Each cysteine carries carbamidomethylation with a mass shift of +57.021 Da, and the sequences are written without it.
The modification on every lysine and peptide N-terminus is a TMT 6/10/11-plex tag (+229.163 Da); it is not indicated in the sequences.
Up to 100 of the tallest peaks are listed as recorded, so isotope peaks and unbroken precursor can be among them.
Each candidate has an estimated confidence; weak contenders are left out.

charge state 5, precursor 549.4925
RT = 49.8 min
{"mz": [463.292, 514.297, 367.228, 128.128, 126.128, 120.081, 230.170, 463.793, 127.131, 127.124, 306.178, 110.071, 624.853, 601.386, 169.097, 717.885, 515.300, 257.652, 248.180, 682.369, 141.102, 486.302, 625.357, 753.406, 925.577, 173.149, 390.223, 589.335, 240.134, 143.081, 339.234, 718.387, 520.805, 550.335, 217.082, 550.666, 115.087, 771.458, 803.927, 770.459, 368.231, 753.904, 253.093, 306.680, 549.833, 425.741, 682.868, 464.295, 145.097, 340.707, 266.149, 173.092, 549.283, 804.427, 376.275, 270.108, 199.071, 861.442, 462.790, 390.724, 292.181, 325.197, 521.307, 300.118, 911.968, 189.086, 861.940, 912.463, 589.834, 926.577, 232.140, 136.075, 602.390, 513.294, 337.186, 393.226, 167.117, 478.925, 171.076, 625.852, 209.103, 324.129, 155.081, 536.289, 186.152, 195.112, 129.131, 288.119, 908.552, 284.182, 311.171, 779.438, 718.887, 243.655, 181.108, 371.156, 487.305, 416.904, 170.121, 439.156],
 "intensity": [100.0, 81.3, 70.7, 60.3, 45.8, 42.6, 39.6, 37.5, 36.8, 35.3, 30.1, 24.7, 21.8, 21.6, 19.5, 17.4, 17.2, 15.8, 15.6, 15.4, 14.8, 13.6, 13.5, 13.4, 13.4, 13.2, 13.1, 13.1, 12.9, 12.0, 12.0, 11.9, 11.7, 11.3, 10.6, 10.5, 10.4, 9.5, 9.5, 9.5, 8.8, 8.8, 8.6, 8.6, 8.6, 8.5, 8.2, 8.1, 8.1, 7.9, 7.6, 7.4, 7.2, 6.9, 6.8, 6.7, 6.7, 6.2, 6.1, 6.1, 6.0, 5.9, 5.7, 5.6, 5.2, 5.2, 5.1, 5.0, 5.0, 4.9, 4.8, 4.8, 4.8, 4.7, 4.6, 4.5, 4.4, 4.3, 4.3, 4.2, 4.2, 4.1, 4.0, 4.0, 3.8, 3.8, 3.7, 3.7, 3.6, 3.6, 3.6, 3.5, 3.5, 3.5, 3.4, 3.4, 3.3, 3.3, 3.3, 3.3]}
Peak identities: 376.275 y(1) +K, 601.386 y(4) +PGA, 925.577 y(7) +PAR, 463.292 y(7)++, 520.805 y(8)++ +D, 589.335 y(9)++ +H, 393.226 y(9)+++, 624.853 y(10)++ +A, 416.904 y(10)+++, 682.369 y(11)++ +D, 717.885 y(12)++ +A, 478.925 y(12)+++, 753.406 y(13)++ +A, 803.927 y(14)++ +T, 536.289 y(14)+++, 861.442 y(15)++ +D, 911.968 y(16)++ +T, 367.228 b(1) +H, 514.297 b(2) +F, 257.652 b(2)++, 306.178 b(3)++ +P, 779.438 b(5) +PA, 390.223 b(5)++, 425.741 b(6)++ +A, 908.552 y(7)-NH3, 339.234 a(1), 486.302 a(2), 115.087 AA-CO internal, 141.102 PA-CO internal, 143.081 AA internal, 145.097 AT-CO internal, 155.081 PG internal, 167.117 PP-CO internal, 169.097 PA internal, 173.092 AT internal, 181.108 AH-CO internal, 189.086 TD-CO internal, 195.112 PP internal, 199.071 TD-H2O internal, 209.103 AH internal, 217.082 TD internal, 240.134 PAA internal, 253.093 HD internal, 266.149 PPA internal, 270.108 ATD-H2O internal, 288.119 ATD internal, 311.171 PAAA internal, 324.129 DAH internal, 325.197 PAR internal, 337.186 PPAA internal, 439.156 DAHD internal, 110.071 immonium H, 120.081 immonium F, 230.170 tag ion, 126.128 reporter, 127.124 reporter, 127.131 reporter, 128.128 reporter, 129.131 reporter, 306.680 b(3)++ iso1, 368.231 b(1) iso1, 390.724 b(5)++ iso1, 463.793 y(7)++ iso1, 464.295 y(7)++ iso2, 487.305 a(2) iso1, 515.300 b(2) iso1, 521.307 y(8)++ iso1, 589.834 y(9)++ iso1, 602.390 y(4) iso1, 625.357 y(10)++ iso1, 682.868 y(11)++ iso1, 718.387 y(12)++ iso1, 718.887 y(12)++ iso2, 753.904 y(13)++ iso1, 804.427 y(14)++ iso1, 861.940 y(15)++ iso1, 912.463 y(16)++ iso1, 926.577 y(7) iso1
Top candidate: HFPPAAATDTAADAHDPARPGAK
Conf.: 99%
Molecular formula: C115[13C]8H189N33[15N]2O36
Calculated mass: 2742.4244 Da
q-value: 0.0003
Protein match: Alpha-2-macroglobulin (A2M, Q7SIH1)
Protein's organism: Bos taurus

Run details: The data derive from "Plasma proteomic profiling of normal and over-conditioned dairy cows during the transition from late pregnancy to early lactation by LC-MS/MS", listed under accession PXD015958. The sample was taken from Bos taurus. Sample details: strain: Holstein; material: blood plasma. The digesting enzyme was trypsin. The instrument used was Q Exactive Plus.